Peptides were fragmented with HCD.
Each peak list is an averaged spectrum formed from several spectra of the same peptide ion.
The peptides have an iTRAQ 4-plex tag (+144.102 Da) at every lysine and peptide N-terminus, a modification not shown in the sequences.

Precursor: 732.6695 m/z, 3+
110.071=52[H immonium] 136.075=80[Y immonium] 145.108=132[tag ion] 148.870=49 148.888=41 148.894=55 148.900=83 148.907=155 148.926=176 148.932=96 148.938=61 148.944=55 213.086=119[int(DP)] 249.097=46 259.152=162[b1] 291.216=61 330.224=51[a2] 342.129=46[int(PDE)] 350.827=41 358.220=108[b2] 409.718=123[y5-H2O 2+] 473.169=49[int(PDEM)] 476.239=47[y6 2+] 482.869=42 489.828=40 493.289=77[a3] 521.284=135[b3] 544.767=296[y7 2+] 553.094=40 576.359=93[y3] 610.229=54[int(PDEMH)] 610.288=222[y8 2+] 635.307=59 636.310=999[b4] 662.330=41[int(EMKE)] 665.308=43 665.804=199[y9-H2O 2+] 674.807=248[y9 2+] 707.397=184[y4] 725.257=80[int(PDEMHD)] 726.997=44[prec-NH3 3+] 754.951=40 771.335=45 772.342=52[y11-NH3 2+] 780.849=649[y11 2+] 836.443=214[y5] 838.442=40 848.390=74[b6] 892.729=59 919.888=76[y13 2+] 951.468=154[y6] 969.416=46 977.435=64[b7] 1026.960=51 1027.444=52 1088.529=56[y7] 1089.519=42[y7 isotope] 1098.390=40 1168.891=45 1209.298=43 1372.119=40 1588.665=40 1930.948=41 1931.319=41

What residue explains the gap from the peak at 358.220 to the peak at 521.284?
The gap is 163.064, which matches tyrosine (Y), residue mass 163.063.

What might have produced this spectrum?
NVYDPDEMHDEMKER
How sure: 99%

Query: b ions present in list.
b1, b2, b3, b4, b6 and b7.

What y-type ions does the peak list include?
y3, y4, y5, y6, y7, y8, y9, y11 and y13.